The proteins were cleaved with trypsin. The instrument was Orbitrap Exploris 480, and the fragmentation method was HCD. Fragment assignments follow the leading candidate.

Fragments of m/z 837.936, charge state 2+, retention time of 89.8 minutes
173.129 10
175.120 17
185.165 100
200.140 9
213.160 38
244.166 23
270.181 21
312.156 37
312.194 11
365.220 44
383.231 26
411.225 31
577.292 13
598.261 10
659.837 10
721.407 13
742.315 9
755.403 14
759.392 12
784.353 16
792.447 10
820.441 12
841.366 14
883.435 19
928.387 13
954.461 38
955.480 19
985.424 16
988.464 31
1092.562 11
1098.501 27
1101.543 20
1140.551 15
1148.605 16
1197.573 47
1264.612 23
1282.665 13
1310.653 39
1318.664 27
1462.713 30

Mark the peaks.
185.165 (a2), 200.140 (internal KA), 213.160 (b2), 270.181 (b3), 365.220 (y3), 598.261 (internal PEHYA), 659.837 (y11²⁺), 721.407 (y6), 755.403 (b14²⁺), 792.447 (y7), 883.435 (b8), 954.461 (b9), 1092.562 (y9), 1140.551 (b10), 1197.573 (b11), 1282.665 (a12), 1310.653 (b12), 1318.664 (y11), 1462.713 (y13)

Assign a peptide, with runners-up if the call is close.
#1 VIGSPEHYAWGIKAF, probability 0.99